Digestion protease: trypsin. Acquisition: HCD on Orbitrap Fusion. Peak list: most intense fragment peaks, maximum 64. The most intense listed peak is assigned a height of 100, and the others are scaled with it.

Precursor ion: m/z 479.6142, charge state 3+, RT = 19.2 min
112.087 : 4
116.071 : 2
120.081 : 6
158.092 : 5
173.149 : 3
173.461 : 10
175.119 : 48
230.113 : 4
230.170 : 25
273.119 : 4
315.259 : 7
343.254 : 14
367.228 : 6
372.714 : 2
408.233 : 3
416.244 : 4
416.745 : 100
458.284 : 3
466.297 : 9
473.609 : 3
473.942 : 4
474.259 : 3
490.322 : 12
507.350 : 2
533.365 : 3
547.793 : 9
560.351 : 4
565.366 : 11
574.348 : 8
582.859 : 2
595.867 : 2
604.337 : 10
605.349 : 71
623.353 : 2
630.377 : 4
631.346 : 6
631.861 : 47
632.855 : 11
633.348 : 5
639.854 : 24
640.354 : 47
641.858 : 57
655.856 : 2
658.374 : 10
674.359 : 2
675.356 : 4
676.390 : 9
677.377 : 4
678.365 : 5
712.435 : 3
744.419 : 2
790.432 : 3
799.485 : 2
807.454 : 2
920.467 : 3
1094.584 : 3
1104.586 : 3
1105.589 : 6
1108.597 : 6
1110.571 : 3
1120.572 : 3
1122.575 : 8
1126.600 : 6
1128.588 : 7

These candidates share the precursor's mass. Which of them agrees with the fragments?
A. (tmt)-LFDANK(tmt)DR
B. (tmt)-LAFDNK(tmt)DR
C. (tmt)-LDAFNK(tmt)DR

Answer A: (tmt)-LFDANK(tmt)DR.

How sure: 99%
Annotation:
416.745,y5++
605.349,b3
175.119,y1
631.861,b7++
230.170,cleaved tag
343.254,b1
490.322,b2
658.374,b4-H2O
547.793,y7++
676.390,b4
574.348,b6++
315.259,a1
120.081,imm(F)
158.092,y1-NH3
630.377,y3-NH3
112.087,imm(R-NH3)
473.942,parent-NH3+++
273.119,y2-NH3
474.259,y6++
473.609,parent-H2O+++
1094.584,y7
790.432,b5
408.233,y5-NH3++
372.714,y4-NH3++
623.353,b7-NH3++
744.419,y4-NH3